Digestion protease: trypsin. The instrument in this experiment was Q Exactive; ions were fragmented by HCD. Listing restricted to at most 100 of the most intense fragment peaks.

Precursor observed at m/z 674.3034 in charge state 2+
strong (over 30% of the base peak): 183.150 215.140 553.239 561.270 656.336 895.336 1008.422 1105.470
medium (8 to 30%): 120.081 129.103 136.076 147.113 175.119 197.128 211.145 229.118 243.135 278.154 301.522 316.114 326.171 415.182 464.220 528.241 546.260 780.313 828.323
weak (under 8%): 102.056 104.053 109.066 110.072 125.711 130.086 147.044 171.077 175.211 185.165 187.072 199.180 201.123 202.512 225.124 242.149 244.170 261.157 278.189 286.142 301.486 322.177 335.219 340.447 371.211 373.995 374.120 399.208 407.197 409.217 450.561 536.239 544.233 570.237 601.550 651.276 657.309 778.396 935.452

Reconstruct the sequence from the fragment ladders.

Precursor m/z 674.3034, charge 2+, neutral mass 1346.592 Da.

y series, C-terminal residue first, counted from water plus a proton (19.018):
y1 147.113: +128.095 = K
y2 278.154: +131.041 = M
y3 407.197: +129.043 = E
y4 536.239: +129.042 = E
y6 780.313: +244.074 = maybe D + E, or M(+15.99) + P; order not shown
y7 895.336: +115.023 = D
y8 1008.422: +113.086 = L/I
y9 1105.470: +97.048 = P
Step from the last y ion to MH+: 242.13 = maybe E + L/I, or K + N; order not shown

So far the sequence reads {242.13}PLD{244.074}EEMK, with masses in place of the unread parts. Each L may be isoleucine.

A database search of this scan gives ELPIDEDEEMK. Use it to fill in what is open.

242.13 Da is EL, whose residues add up to 242.127.
244.074 Da is ED, whose residues add up to 244.070.
The peptide's calculated mass is 1346.591 Da.

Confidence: 0.99
Fragment ions: 102.056: a(1), 104.053: imm. M, 129.103: y(1)-H2O, 130.086: y(1)-NH3, 147.113: y(1), 183.150: int. LP-CO, 201.123: int. ID-CO, 211.145: int. LP, 215.140: a(2), 225.124: b(2)-H2O, 229.118: int. ID, 243.135: b(2), 278.154: y(2), 322.177: b(3)-H2O, 326.171: int. PID, 374.120: int. EDE, 407.197: y(3), 536.239: y(4), 544.233: y(9)-H2O 2+, 553.239: y(9) 2+, 780.313: y(6), 895.336: y(7), 1008.422: y(8), 1105.470: y(9)